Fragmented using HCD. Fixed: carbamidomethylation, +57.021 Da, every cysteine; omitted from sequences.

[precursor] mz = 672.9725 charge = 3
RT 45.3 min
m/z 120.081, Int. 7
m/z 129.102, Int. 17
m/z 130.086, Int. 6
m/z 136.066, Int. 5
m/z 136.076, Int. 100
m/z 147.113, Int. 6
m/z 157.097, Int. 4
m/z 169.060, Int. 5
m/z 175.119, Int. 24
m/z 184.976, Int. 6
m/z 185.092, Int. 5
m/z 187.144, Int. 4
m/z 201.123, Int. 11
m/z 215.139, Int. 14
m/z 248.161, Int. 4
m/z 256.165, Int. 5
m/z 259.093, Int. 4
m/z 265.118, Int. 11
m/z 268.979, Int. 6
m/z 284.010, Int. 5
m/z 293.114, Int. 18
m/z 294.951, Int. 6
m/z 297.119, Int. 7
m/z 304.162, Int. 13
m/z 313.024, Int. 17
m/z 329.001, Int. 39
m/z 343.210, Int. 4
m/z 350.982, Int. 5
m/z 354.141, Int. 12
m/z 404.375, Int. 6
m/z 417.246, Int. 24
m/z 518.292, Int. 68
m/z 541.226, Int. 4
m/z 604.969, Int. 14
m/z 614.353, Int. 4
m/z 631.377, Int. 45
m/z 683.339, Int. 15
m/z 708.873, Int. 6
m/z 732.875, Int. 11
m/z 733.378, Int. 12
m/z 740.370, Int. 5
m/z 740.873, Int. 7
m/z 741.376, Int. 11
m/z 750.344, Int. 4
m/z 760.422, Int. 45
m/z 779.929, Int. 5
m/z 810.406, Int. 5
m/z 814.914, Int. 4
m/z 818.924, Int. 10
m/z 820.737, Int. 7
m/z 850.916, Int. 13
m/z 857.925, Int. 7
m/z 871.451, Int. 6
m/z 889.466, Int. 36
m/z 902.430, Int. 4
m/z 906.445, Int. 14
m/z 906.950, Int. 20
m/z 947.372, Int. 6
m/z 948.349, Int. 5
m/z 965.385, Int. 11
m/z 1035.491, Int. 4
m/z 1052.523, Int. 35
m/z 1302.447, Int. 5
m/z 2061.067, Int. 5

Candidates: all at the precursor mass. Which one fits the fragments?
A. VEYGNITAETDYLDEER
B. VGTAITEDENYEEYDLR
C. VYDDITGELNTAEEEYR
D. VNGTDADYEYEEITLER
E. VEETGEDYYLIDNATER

VNGTDADYEYEEITLER (D).

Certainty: confident, 99%
Assigned peaks:
| m/z | ion |
|---|---|
| 136.076 | Imm-Y |
| 175.119 | y1 |
| 187.144 | internal-IT-CO |
| 215.139 | internal-IT |
| 259.093 | internal-EE |
| 265.118 | internal-YE-CO |
| 293.114 | internal-YE |
| 304.162 | y2 |
| 417.246 | y3 |
| 518.292 | y4 |
| 541.226 | b6-NH3 |
| 614.353 | y5-NH3 |
| 631.377 | y5 |
| 760.422 | y6 |
| 871.451 | y7-H2O |
| 889.466 | y7 |
| 947.372 | b9-H2O |
| 965.385 | b9 |
| 1035.491 | y8-NH3 |
| 1052.523 | y8 |